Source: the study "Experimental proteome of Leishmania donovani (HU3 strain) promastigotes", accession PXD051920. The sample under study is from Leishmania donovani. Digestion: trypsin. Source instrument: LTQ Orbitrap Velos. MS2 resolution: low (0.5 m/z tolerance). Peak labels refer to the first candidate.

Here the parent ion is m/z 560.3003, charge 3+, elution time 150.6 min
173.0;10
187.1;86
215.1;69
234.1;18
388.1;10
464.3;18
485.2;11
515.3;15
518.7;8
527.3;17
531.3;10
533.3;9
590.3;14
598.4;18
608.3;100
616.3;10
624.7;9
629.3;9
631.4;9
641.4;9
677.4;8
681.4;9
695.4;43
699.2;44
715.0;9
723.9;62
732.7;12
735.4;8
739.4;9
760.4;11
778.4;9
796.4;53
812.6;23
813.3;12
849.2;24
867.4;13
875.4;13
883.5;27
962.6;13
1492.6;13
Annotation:
234.1: y2
464.3: y4
608.3: y6
695.4: y7
796.4: y8
867.4: y9
732.7: y14^2
215.1: b2
699.2: b6
812.6: b7
883.5: b8
533.3: y5-18
590.3: y6-18
677.4: y7-18
778.4: y8-18
681.4: b6-18
527.3: b10-18^2
187.1: a2
Proposed peptides: {"TIEEIILATSGSTESK": "99%"}
Formula: C71H123N17O29 | Theoretical neutral mass: 1677.8673 Da | Matched intensity: 65% | Backbone bonds with an ion: 8 of 15 | Protein match: Superoxide dismutase (FeSODA, Q71S86) | Position in protein: 81-96